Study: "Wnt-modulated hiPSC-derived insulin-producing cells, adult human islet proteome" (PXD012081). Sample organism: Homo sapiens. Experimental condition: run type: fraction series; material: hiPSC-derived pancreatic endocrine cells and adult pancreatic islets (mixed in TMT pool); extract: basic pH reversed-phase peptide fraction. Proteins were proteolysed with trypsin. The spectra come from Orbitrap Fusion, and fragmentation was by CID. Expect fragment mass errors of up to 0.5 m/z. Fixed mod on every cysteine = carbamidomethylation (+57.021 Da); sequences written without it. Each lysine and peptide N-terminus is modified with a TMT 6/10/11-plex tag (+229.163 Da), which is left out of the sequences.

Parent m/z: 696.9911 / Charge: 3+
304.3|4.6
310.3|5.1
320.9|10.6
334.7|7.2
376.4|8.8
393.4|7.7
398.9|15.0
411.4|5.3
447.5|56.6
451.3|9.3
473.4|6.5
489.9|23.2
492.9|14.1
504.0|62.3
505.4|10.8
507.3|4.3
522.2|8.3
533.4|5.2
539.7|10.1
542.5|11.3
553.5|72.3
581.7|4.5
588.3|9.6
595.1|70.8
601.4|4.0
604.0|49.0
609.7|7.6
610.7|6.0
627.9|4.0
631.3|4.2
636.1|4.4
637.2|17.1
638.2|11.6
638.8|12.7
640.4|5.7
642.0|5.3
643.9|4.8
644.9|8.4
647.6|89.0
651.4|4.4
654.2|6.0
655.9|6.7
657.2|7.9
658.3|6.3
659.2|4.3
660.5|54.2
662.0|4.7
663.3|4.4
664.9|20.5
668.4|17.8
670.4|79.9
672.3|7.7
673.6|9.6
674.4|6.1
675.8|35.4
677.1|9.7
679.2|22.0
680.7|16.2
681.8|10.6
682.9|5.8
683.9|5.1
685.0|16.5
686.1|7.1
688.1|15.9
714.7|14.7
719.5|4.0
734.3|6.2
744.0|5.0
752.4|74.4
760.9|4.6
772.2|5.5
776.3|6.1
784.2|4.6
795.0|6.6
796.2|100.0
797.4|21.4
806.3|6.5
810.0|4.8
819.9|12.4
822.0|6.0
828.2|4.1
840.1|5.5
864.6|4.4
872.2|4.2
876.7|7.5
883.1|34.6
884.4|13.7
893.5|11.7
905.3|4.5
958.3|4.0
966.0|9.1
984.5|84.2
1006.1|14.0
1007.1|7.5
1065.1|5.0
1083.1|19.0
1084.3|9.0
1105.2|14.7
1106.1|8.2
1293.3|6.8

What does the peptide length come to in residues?
Residues: 16.

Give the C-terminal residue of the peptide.
It is arginine (R).

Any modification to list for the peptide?
Yes, the peptide carries oxidation on M2 and oxidation on M14.

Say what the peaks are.
- y2, 304.3
- b5^2, 398.9
- y3, 451.3
- y8^2, 492.9
- b3, 505.4
- y4, 522.2
- y9^2, 542.5
- b8^2, 553.5
- b9-H2O^2, 595.1
- b9^2, 604.0
- y5, 637.2
- y11^2, 647.6
- b10-H2O^2, 660.5
- b4, 668.4
- y6-H2O, 734.3
- y6, 752.4
- b5, 796.2
- b5 13C, 797.4
- b13^2, 819.9
- y7, 883.1
- b14-H2O^2, 884.4
- b14^2 or b6, 893.5
- y8, 984.5

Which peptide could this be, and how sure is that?
AM(ox)GYQPLVTMDDAM(ox)ER
Estimated confidence: 99%

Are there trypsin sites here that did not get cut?
Zero missed sites.

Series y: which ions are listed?
y2, y3, y4, y5, y6, y7, y8, y9 and y11.